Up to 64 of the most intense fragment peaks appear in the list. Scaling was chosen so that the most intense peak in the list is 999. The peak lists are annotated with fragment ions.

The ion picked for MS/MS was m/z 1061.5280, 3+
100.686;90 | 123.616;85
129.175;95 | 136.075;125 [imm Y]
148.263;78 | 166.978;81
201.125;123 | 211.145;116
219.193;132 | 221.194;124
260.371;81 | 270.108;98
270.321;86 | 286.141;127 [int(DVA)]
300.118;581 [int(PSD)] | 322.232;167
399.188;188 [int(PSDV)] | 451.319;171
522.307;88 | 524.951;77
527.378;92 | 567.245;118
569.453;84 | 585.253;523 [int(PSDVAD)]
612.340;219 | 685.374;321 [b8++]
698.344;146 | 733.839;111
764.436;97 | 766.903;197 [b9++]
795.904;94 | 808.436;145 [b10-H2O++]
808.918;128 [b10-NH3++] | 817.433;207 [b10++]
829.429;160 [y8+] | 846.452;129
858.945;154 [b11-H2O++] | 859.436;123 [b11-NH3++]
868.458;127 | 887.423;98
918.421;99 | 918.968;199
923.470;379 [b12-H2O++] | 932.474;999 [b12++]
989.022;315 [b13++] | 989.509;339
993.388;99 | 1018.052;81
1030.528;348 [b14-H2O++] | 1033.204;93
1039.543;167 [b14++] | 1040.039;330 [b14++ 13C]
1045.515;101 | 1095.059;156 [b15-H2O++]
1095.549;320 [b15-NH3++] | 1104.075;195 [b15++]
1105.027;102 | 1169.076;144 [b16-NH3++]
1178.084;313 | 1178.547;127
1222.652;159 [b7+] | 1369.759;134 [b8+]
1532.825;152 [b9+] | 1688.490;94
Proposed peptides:
1. (itraq8)-YLRDIEQFYTTEITEM(ox)PSDVADLL (prob. 0.90)
Elemental formula: C135[13C]7H220N31[15N]O48S
Monoisotopic mass: 3181.5684 Da
Bond coverage: 9 of 23
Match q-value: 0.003
From protein: RNA helicase (PTTT1_LOCUS44432, A0A8J9X627)
Taxon: Phaeodactylum tricornutum
Order not fixed by the main ion series: Y1-Q7, T11-E12, P17-L24

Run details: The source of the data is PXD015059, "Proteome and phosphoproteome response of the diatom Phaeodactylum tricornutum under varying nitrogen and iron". The sample comes from Phaeodactylum tricornutum. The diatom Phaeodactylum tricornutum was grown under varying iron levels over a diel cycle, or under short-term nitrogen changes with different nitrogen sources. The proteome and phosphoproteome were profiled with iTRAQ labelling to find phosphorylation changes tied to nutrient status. The sample: material: cells. Digestion of the proteins employed trypsin. Recorded on LTQ Orbitrap Velos.